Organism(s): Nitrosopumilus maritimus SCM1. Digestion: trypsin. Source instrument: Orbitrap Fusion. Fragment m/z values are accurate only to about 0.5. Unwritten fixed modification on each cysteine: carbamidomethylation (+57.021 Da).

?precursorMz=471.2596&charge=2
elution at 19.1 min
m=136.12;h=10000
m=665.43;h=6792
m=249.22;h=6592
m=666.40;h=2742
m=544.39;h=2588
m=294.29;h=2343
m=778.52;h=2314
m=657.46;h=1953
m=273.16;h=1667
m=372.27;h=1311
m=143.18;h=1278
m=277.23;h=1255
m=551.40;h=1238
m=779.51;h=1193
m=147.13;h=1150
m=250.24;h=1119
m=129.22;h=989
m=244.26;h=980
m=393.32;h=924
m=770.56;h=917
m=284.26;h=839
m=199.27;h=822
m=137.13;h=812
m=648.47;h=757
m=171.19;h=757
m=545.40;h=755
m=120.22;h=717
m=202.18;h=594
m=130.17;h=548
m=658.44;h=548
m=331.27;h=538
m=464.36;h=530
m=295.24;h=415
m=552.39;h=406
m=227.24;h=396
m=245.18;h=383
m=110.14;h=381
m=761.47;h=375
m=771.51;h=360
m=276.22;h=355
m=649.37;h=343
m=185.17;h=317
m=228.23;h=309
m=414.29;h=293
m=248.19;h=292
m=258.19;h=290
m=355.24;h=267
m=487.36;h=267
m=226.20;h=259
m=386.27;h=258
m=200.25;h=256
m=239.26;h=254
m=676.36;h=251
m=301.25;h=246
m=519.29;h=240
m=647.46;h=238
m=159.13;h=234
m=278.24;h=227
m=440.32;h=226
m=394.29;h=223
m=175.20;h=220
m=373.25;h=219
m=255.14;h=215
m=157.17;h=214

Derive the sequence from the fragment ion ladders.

Neutral precursor mass: 940.505 Da, from m/z 471.2596 at charge 2+.

y series, read from the C-terminus, beginning at water plus a proton (19.018):
y1 147.13: +128.11 = K/Q
y2 294.29: +147.16 = F
y3 393.32: +99.03 = V
y4 464.36: +71.04 = A
y5 551.40: +87.04 = S
y6 665.43: +114.03 = N
y7 778.52: +113.09 = L/I
Subtract the last y ion from the whole peptide (MH+): 162.99 = Y

Match: YLNSAVFK, calculated mass 940.502 Da. These steps cannot tell L from I or K from Q.

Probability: 0.99
Fragment matches:
  147.13 y1
  294.29 y2
  393.32 y3
  464.36 y4
  551.40 y5
  665.43 y6
  778.52 y7
  277.23 b2
  129.22 y1-H2O
  647.46 y6-H2O
  761.47 y7-NH3
  249.22 a2
  120.22 Imm-F
  394.29 y3 isotope
  552.39 y5 isotope
  666.40 y6 isotope
  779.51 y7 isotope